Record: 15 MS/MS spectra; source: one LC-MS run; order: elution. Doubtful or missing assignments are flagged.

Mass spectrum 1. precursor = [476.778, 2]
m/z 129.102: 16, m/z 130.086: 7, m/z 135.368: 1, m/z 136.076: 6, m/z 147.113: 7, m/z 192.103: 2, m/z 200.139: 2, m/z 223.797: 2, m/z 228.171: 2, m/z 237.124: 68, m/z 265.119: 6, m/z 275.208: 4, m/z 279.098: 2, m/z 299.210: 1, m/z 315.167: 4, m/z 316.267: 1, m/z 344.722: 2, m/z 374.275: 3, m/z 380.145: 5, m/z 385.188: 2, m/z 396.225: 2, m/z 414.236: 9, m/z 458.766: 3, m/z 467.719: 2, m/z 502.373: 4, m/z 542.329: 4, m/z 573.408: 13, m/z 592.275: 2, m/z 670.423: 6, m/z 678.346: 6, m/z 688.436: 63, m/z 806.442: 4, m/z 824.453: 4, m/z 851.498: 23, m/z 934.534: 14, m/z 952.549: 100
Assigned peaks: y1 +K (147.113), y2 +K (275.208), y3 +V (374.275), y4 +K (502.373), y5 +A (573.408), y6 +D (688.436), y6^2 (344.722), y7 +Y (851.498), b2 +TY (265.119), b3 +D (380.145), b6 +AKV (678.346), b7 +K (806.442), y1-H2O (129.102), y1-NH3 (130.086), y6-H2O (670.423), a2 (237.124), parent (952.549), int AK (200.139), int KV (228.171), int YD (279.098), int AKV (299.210), int DAK (315.167), int DAKV (414.236), Y immonium (136.076)
Ranked matches:
#1 TYDAKVKK, probability 0.99
Molecular formula: C43H73N11O13; Theoretical neutral mass: 951.5389 Da; Cleavages seen: 7 of 7; Protein match: Tubulin polymerization-promoting protein family member 3 (TPPP3, Q9BW30); Taxon: Homo sapiens; Precursor neutral mass: 951.541 Da

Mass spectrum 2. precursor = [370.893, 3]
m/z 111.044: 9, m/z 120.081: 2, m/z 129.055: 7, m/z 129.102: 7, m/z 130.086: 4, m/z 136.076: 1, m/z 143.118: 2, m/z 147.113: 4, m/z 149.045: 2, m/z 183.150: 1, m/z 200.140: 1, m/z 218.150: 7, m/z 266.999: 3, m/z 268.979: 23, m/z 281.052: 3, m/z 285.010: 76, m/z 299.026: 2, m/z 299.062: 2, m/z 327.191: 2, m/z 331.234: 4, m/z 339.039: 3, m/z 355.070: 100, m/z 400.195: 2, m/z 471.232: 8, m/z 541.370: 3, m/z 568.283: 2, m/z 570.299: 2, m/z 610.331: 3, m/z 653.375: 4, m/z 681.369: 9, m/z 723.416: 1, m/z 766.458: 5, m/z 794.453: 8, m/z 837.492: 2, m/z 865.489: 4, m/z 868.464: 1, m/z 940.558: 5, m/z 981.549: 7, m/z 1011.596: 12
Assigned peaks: y1 +K (147.113), y2 +A (218.150), y3 +I (331.234), y5 +PI (541.370), y8 +QRD (940.558), y9 +A (1011.596), b5 (570.299), y1-H2O (129.102), y1-NH3 (130.086), y2-H2O (200.140), a2 (143.118)
Ranked matches:
#1 VAQRDPIIAK, probability 0.90
Molecular formula: C49H87N15O14; Theoretical neutral mass: 1109.6557 Da; Cleavages seen: 6 of 9; Protein match: DNA-dependent protein kinase catalytic subunit (PRKDC, P78527); Taxon: Homo sapiens; Precursor neutral mass: 1109.657 Da

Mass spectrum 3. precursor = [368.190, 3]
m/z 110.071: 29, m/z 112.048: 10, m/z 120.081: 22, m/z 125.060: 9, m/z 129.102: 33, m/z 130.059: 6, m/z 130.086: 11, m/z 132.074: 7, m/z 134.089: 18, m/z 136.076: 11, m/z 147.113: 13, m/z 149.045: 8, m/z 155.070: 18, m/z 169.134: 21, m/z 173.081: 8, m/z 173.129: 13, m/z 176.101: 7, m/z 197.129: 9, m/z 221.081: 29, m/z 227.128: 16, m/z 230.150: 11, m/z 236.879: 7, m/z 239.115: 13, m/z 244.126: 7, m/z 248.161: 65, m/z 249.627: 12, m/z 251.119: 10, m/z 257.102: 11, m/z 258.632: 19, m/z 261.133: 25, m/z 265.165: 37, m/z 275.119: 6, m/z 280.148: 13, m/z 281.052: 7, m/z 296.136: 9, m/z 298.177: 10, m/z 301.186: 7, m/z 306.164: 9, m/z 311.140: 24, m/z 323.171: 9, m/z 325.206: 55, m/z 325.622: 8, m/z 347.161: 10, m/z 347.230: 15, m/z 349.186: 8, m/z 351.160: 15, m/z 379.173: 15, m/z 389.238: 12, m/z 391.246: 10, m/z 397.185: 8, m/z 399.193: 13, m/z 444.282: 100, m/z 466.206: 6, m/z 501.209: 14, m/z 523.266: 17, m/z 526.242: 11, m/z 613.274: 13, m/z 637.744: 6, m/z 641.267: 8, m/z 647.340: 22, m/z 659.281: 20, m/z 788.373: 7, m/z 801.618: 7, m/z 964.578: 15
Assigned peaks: y1 +K (147.113), y2 +T (248.161), y3 +V (347.230), y4 +P (444.282), y9^2 (523.266), b3 +GTH (296.136), b4 +T (397.185), b6 +FD (659.281), y1-H2O (129.102), y1-NH3 (130.086), y2-H2O (230.150), b4-H2O (379.173), b5-H2O (526.242), b6-H2O (641.267), int PVT (298.177), int HTFD (501.209), H immonium (110.071), F immonium (120.081)
Ranked matches:
#1 GTHTFDPVTK, probability 0.99
Molecular formula: C49H75N13O16; Theoretical neutral mass: 1101.5455 Da; Cleavages seen: 7 of 9; Protein match: AP-3 complex subunit mu-2 (AP3M2, P53677); Taxon: Homo sapiens; Precursor neutral mass: 1101.548 Da

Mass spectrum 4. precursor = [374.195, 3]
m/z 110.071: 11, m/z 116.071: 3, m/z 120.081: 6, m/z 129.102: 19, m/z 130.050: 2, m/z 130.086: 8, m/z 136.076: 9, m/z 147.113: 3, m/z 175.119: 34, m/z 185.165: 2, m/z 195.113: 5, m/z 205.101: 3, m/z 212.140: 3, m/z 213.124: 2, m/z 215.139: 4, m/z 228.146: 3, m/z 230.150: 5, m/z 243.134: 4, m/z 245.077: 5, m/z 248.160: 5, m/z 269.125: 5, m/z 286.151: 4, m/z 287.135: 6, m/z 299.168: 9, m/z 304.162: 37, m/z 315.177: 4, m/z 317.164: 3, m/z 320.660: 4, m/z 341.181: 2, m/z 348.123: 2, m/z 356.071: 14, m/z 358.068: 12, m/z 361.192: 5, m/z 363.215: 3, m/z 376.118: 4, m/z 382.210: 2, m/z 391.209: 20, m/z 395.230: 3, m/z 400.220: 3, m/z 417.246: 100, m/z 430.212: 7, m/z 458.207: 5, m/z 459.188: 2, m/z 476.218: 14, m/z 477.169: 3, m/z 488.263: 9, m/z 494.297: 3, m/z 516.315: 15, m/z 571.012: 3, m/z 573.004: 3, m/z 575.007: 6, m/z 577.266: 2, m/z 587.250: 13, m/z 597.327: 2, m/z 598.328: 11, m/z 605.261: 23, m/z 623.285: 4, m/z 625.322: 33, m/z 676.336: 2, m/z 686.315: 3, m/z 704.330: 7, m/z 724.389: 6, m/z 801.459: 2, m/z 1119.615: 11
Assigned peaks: y1 +R (175.119), y2 +E (304.162), y3 +I (417.246), y4 +V (516.315), b2 +KT (230.150), b3 +M (361.192), b4 +D (476.218), b5 +E (605.261), b6 +V (704.330), y2-H2O (286.151), y2-NH3 (287.135), y3-NH3 (400.220), b2-H2O (212.140), b2-NH3 (213.124), b4-H2O (458.207), b4-NH3 (459.188), b5-H2O (587.250), b6-H2O (686.315), a5 (577.266), a6 (676.336), int IE-CO (215.139), int IE (243.134), int DE (245.077), int TMD (348.123), int MDE (376.118), int TMDE (477.169)
Ranked matches:
#1 KTMDEVIER, probability 0.99
Molecular formula: C46H81N13O17S; Theoretical neutral mass: 1119.5594 Da; Cleavages seen: 7 of 8; Protein match: Retinal dehydrogenase 2 (ALDH1A2, O94788); Taxon: Homo sapiens; Precursor neutral mass: 1119.563 Da
Likely interfering peptide: RAYPHVFTK, 3+, precursor 373.54. Ions: y1 (147.113), b2 (228.146), y2 (248.160), b3 (391.209), y3 (395.230), b4 (488.263), y4 (494.297), b5 (625.322), b6 (724.389)

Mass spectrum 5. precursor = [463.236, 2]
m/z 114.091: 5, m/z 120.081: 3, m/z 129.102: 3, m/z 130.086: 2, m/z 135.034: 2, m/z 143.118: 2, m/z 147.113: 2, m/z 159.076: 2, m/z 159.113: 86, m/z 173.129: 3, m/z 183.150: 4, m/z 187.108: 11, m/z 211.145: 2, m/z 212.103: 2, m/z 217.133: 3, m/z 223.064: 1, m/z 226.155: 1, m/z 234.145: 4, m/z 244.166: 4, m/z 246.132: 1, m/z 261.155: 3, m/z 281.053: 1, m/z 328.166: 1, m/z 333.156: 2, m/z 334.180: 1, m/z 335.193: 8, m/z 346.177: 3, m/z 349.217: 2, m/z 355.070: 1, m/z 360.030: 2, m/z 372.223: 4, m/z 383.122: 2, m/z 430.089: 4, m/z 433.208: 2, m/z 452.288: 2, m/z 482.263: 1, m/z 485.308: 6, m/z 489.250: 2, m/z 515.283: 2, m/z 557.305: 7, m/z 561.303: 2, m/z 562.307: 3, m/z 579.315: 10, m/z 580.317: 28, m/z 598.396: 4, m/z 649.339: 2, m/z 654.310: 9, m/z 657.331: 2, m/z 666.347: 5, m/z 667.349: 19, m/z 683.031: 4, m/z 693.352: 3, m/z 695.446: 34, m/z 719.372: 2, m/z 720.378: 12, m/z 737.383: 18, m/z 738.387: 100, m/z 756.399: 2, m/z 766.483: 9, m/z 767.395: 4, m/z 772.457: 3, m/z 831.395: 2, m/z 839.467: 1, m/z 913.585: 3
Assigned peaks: y1 +K (147.113), y2 +S (234.145), y6 (654.310), y7 +I (767.395), b2 +AS (159.076), y1-H2O (129.102), y1-NH3 (130.086), a3 (244.166), F immonium (120.081)
Ranked matches:
#1 ASISFDASK, probability 0.75
Precursor neutral mass: 924.457 Da
Likely interfering peptide: ASAPILGAPK, 2+, precursor 462.78. Ions: y4 (372.223), y5 (485.308), y6 (598.396), y7 (695.446), y8 (766.483)

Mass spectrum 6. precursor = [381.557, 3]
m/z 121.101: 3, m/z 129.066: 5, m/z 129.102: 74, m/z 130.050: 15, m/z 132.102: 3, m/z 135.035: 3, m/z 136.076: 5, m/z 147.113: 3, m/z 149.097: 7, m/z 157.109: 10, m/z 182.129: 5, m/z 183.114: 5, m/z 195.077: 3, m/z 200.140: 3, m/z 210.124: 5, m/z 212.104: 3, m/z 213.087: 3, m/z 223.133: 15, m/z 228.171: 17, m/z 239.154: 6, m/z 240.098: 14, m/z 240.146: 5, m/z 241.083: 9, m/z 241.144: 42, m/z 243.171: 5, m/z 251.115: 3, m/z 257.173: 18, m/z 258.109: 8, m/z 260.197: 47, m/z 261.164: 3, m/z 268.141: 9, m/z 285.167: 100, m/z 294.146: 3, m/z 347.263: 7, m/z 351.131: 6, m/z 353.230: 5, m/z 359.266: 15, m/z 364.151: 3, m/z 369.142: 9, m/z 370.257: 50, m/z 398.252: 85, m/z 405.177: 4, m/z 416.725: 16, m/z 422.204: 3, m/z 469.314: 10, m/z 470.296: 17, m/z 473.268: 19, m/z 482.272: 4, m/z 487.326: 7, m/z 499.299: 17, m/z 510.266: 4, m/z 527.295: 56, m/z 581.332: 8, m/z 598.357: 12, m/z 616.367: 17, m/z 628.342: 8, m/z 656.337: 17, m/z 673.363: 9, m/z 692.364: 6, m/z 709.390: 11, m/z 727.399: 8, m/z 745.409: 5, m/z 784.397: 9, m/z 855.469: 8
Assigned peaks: y1 +L (132.102), y2 +K (260.197), y3 +V (359.266), y4 +Q (487.326), y5 +E (616.367), y6 +E (745.409), b2 +RQ (285.167), b3 +L (398.252), b4 +E (527.295), b5 +E (656.337), b6 +Q (784.397), y2-NH3 (243.171), y4-H2O (469.314), y4-NH3 (470.296), y5-H2O (598.357), y6-H2O (727.399), b2-NH3 (268.141), b4-NH3 (510.266), a2 (257.173), a3 (370.257), a4 (499.299), a5 (628.342), int VK (228.171), int EQ-H2O (240.098), int EQ (258.109)
Ranked matches:
#1 RQLEEQVKL, probability 0.99
Molecular formula: C49H87N15O16; Theoretical neutral mass: 1141.6455 Da; Cleavages seen: 7 of 8; Protein match: KN motif and ankyrin repeat domain-containing protein 2 (KANK2, Q63ZY3); Taxon: Homo sapiens; Precursor neutral mass: 1141.649 Da

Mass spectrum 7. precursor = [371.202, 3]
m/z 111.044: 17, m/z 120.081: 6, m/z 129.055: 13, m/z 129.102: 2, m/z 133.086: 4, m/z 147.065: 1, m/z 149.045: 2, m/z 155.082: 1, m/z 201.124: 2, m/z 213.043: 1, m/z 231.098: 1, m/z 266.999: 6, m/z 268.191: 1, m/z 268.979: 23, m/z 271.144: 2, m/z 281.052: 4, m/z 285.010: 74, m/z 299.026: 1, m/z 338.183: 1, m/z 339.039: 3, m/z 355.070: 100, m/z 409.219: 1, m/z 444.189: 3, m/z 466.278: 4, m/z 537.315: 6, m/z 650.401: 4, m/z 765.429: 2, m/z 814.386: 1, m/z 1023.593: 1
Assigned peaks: y3 +YRK (466.278), y4 +A (537.315), y5 +L (650.401), y6 +D (765.429), y1-H2O (129.102), b4-H2O (444.189), F immonium (120.081)
Ranked matches:
#1 QAFDLAYRK, probability 0.90
Molecular formula: C51H78N14O14; Theoretical neutral mass: 1110.5822 Da; Cleavages seen: 4 of 8; Protein match: PTB domain-containing engulfment adapter protein 1 (GULP1, Q9UBP9); Taxon: Homo sapiens; Precursor neutral mass: 1110.584 Da

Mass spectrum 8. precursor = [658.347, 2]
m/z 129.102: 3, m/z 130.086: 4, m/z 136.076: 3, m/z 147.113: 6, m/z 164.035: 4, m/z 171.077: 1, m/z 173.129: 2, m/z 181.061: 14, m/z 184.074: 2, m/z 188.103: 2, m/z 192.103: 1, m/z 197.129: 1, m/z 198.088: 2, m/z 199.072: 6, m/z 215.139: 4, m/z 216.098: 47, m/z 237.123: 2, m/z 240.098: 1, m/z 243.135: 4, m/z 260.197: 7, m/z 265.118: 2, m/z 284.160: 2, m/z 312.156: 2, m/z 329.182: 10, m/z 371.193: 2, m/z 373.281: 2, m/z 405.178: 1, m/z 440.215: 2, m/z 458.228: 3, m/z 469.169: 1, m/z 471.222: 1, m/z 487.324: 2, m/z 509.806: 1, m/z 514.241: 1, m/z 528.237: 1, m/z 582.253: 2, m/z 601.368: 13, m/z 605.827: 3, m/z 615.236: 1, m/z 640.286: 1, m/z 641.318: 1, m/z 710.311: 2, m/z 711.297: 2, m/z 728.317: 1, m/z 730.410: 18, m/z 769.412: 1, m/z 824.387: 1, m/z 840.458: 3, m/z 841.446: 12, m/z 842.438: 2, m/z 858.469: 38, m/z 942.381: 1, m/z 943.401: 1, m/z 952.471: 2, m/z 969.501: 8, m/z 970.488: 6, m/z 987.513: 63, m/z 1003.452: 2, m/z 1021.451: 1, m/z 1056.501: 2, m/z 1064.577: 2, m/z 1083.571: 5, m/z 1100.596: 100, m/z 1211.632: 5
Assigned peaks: y1 +K (147.113), y2 +L (260.197), y3 +L (373.281), y4 +N (487.324), y5 +N (601.368), y6 +E (730.410), y7 +Q (858.469), y8 +E (987.513), y9 +L (1100.596), b2 +SQ (216.098), b3 +L (329.182), b4 +E (458.228), b9 (1056.501), y1-H2O (129.102), y1-NH3 (130.086), y7-H2O (840.458), y7-NH3 (841.446), y8-H2O (969.501), y8-NH3 (970.488), y9-NH3 (1083.571), y10-NH3 (1211.632), y10-H2O^2 (605.827), b2-H2O (198.088), b2-NH3 (199.072), b3-NH3 (312.156), b4-H2O (440.215), a2 (188.103), int LE-CO (215.139), int LE (243.135), int QLE (371.193), int ENNL (471.222)
Ranked matches:
#1 SQLEQENNLLK, probability 0.99
Molecular formula: C55H94N16O21; Theoretical neutral mass: 1314.6779 Da; Cleavages seen: 9 of 10; Protein match: TSC22 domain family protein 1 (TSC22D1, Q15714); Taxon: Homo sapiens; Precursor neutral mass: 1314.679 Da

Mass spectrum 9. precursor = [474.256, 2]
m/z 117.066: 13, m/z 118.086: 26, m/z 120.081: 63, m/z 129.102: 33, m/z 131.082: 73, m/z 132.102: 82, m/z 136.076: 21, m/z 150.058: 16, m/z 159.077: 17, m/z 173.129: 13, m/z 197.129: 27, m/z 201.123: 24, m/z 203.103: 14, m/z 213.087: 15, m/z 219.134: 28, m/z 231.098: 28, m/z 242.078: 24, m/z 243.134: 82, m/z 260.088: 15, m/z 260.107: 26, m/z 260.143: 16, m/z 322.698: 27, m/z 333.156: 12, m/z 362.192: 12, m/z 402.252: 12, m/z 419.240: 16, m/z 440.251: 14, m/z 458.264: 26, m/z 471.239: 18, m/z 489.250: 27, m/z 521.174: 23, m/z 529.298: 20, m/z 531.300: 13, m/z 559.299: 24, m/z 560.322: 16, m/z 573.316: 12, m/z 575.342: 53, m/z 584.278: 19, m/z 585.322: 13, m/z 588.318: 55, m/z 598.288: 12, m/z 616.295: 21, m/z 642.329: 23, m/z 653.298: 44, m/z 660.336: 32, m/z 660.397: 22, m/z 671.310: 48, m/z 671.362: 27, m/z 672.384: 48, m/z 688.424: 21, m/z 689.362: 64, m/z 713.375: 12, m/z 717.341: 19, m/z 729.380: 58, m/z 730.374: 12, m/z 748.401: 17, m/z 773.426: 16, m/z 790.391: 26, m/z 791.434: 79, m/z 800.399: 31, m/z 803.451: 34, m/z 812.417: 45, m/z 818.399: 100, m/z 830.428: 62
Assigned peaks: y1 +V (118.086), y2 +T (219.134), y5 +KDI (575.342), y6 +I (688.424), y7 +D (803.451), b3 +GSD (260.088), b6 +IKD (616.295), b7 +I (729.380), b8 +T (830.428), y2-H2O (201.123), b3-H2O (242.078), b6-H2O (598.288), b8-H2O (812.417), a2 (117.066), int KDIT (458.264)
Ranked matches:
#1 GSDIKDITV, probability 0.50
#2 GSDIKDLTV, probability 0.50
The I/L forms fit the peaks equally well.
Precursor neutral mass: 946.497 Da
Likely interfering peptide: SAMKAVTEL, 2+, precursor 475.26. Ions: y1 (132.102), b2 (159.077), y3 (362.192), b5 (489.250), b6 (588.318), y6 (660.397), b7 (689.362), y7 (791.434)

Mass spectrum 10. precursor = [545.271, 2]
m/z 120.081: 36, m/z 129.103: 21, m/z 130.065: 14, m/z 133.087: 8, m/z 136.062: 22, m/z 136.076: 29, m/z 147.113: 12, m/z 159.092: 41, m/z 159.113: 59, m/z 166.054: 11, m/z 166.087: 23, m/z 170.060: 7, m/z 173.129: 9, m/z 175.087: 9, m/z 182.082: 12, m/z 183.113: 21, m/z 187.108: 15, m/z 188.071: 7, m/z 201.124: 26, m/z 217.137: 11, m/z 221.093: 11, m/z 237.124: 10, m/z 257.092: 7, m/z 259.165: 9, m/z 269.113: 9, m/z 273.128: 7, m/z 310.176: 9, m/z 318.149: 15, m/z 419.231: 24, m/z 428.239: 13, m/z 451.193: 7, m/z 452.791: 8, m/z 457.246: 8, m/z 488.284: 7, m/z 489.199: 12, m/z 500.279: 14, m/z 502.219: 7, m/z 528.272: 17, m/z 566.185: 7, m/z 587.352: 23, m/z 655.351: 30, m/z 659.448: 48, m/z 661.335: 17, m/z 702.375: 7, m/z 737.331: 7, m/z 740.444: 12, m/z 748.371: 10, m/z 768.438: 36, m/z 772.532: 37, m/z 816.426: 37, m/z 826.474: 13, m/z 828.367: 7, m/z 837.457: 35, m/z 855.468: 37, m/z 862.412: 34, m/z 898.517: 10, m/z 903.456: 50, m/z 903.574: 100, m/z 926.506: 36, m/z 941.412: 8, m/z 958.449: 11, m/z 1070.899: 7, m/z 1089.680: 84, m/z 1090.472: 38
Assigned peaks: y4 (488.284), y5 +V (587.352), y6 +D (702.375), y7 +N (816.426), y8 +S (903.456), b8 (958.449), b8-NH3 (941.412), W immonium (159.092)
Ranked matches:
#1 WSNDVRAEL, probability 0.90
Molecular formula: C47H72N14O16; Theoretical neutral mass: 1088.5251 Da; Cleavages seen: 6 of 8; Protein match: DNA-dependent protein kinase catalytic subunit (PRKDC, P78527); Taxon: Homo sapiens; Precursor neutral mass: 1088.527 Da

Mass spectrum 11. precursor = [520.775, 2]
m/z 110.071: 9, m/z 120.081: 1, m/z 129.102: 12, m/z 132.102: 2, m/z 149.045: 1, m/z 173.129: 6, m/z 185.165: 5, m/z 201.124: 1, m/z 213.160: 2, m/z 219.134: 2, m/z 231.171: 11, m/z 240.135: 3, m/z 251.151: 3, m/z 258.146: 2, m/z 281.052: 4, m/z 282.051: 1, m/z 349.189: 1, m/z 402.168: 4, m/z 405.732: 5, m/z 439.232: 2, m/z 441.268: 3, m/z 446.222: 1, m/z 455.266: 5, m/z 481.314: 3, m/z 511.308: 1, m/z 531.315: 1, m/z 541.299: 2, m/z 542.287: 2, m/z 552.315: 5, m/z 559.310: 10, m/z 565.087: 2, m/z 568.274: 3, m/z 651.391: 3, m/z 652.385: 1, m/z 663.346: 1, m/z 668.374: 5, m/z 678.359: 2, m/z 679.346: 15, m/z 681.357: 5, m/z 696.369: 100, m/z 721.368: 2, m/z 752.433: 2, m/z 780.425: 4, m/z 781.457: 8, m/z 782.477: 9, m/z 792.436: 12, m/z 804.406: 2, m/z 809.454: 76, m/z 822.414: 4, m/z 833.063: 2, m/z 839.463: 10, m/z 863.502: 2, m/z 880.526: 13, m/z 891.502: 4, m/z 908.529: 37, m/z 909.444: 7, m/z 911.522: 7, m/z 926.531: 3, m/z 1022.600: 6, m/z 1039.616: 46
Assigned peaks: y1 +I (132.102), y2 +S (219.134), b7 (721.368), b8 +T (822.414), b9 +S (909.444), y2-H2O (201.124), y5-H2O (446.222), b5-H2O (559.310), b8-H2O (804.406), F immonium (120.081)
Ranked matches:
#1 KPFFGGSTSI, probability 0.90
Molecular formula: C49H73N11O14; Theoretical neutral mass: 1039.5338 Da; Cleavages seen: 3 of 9; Protein match: Oxysterol-binding protein-related protein 5 (OSBPL5, Q9H0X9); Taxon: Homo sapiens; Precursor neutral mass: 1039.535 Da
Likely interfering peptide: KESTLHLVL, 2+, precursor 520.31. Ions: y2 (231.171), b2 (258.146), y4 (481.314), b6 (696.369), y7 (782.477), b7 (809.454), y8 (911.522)

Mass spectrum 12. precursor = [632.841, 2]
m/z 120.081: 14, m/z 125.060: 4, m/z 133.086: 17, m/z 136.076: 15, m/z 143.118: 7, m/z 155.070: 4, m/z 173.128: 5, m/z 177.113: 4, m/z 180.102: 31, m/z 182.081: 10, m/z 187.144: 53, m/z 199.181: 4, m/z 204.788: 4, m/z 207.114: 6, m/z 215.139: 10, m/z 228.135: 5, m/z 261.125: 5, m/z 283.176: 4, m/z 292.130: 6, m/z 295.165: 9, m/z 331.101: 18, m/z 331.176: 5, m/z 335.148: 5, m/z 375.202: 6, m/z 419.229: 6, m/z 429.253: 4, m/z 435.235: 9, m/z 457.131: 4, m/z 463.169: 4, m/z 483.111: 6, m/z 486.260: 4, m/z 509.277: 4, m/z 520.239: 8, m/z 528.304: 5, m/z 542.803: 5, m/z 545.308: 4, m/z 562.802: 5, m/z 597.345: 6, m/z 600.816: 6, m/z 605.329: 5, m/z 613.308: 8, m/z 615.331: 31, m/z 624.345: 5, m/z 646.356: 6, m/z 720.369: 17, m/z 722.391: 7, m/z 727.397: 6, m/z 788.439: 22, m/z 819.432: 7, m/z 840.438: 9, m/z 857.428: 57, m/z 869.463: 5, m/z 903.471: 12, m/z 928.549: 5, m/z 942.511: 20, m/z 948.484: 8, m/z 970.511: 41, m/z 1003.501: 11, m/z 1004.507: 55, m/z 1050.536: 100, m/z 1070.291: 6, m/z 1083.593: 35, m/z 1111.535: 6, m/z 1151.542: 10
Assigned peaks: y1 +Y (182.081), y2 +L (295.165), y4 +HL (545.308), y6 +SR (788.439), y7 +D (903.471), y8 +F (1050.536), b2 +TL (215.139), b6 (720.369), b7 +H (857.428), b8 +L (970.511), b9 +L (1083.593), a2 (187.144), a8 (942.511), F immonium (120.081), Y immonium (136.076)
Ranked matches:
#1 TLFDSRHLLY, probability 0.99
Molecular formula: C59H89N15O16; Theoretical neutral mass: 1263.6612 Da; Cleavages seen: 7 of 9; Protein match: Neurofibromin (NF1, P21359); Taxon: Homo sapiens; Precursor neutral mass: 1263.667 Da

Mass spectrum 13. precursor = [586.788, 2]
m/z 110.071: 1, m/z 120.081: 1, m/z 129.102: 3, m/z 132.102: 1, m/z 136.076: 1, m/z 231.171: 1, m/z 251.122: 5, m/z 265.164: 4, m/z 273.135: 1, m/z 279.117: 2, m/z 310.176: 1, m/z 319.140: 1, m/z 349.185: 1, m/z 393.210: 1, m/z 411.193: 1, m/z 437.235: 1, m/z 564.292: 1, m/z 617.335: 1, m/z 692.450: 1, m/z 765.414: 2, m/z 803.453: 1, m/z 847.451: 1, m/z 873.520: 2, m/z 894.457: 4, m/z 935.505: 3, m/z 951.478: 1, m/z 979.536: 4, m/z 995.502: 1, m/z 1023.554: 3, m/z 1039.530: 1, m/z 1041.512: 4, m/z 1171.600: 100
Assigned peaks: y2 +KY (310.176), y6 (765.414), y7 +E (894.457), b2 +MF (279.117), a2 (251.122), F immonium (120.081), Y immonium (136.076)
Ranked matches:
#1 MFEVQDLKY, probability 0.90
Molecular formula: C54H81N11O16S; Theoretical neutral mass: 1171.5583 Da; Cleavages seen: 3 of 8; Protein match: Cytoplasmic dynein 1 heavy chain 1 (DYNC1H1, Q14204); Taxon: Homo sapiens; Precursor neutral mass: 1171.561 Da

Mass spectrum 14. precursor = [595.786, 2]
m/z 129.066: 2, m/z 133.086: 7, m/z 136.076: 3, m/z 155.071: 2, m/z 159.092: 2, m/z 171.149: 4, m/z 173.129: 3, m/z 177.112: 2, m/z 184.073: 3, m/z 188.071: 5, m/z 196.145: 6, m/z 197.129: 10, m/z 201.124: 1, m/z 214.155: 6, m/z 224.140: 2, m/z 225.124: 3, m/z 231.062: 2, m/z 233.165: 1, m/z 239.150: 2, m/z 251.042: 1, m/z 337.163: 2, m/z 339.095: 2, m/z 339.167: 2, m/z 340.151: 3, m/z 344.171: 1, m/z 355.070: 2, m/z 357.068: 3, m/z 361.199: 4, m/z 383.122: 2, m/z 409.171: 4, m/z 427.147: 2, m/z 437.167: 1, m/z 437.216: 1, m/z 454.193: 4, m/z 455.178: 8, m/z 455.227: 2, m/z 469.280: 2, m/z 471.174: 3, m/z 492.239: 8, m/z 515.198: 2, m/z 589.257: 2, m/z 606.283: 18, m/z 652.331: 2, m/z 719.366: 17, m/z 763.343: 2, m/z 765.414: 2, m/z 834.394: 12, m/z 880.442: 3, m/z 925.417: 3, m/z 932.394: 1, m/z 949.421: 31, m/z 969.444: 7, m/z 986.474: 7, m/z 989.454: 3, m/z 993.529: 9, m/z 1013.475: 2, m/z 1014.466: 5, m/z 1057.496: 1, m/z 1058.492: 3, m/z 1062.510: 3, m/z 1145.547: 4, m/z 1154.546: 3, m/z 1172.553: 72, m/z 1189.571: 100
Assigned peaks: y2 +RW (361.199), y3 +M (492.239), y4 +N (606.283), y5 +L (719.366), y6 +D (834.394), y7 +D (949.421), y8 +L (1062.510), b8 (986.474), y2-NH3 (344.171), y4-NH3 (589.257), y7-NH3 (932.394), b2-H2O (224.140), b2-NH3 (225.124), b3-H2O (339.167), b3-NH3 (340.151), b4-H2O (454.193), b4-NH3 (455.178), b8-NH3 (969.444), a2 (214.155), W immonium (159.092)
Ranked matches:
#1 QLDDLNMRW, probability 0.99
Molecular formula: C51H79N15O16S; Theoretical neutral mass: 1189.5550 Da; Cleavages seen: 8 of 8; Protein match: Utrophin (UTRN, P46939); Taxon: Homo sapiens; Precursor neutral mass: 1189.557 Da
Likely interfering peptide: VVIDLGEAFTK, 2+, precursor 596.33. Ions: y6 (652.331), y7 (765.414), y8 (880.442), y9 (993.529)

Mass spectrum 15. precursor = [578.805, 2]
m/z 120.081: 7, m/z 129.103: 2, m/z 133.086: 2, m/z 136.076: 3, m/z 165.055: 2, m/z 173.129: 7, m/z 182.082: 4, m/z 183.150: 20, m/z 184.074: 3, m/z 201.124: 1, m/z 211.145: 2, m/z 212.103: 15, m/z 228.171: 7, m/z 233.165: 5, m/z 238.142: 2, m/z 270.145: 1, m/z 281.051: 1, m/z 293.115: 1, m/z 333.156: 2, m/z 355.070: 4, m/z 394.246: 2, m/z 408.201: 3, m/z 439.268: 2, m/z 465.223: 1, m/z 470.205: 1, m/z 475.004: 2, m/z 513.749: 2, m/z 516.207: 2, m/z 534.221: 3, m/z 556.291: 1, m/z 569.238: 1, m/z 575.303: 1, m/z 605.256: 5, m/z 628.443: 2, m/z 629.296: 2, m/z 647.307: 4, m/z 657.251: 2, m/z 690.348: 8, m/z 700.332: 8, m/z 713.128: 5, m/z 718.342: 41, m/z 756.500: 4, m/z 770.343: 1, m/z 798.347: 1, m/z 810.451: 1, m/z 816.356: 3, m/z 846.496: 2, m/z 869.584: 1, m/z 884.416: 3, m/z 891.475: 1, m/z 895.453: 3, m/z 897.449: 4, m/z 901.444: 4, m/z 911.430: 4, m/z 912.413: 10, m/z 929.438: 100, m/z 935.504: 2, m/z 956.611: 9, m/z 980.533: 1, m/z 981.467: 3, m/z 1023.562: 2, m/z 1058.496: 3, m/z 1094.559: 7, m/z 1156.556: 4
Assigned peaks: y2 +PI-[Amidated] (228.171), y4 +PN (439.268), b6 (605.256), b7 +I (718.342), b9 +PN (929.438), b7-H2O (700.332), b9-H2O (911.430), b9-NH3 (912.413), a7 (690.348), a9 (901.444), int IP-CO (183.150), int IP (211.145), int PN (212.103), int PSFSD (534.221), int PSFSDI (647.307), F immonium (120.081)
Ranked matches:
#1 APSFSDIPNPI-[Amidated], probability 0.90
Molecular formula: C53H81N13O16; Theoretical neutral mass: 1155.5924 Da; Cleavages seen: 3 of 10; Protein match: Alpha-S1-casein (CSN1S1, P02662); Taxon: Bos taurus; Precursor neutral mass: 1155.595 Da

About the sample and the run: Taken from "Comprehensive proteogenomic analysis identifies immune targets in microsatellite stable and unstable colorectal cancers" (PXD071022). Taxonomy: Homo sapiens. The sample: material: primary tumor tissue (colon); clinical group: gastrointestinal stromal tumor; extract: HLA class I peptides (W6/32 immunoprecipitation). Note that the peptides were measured with no protease digestion. Instrument: Orbitrap Ascend.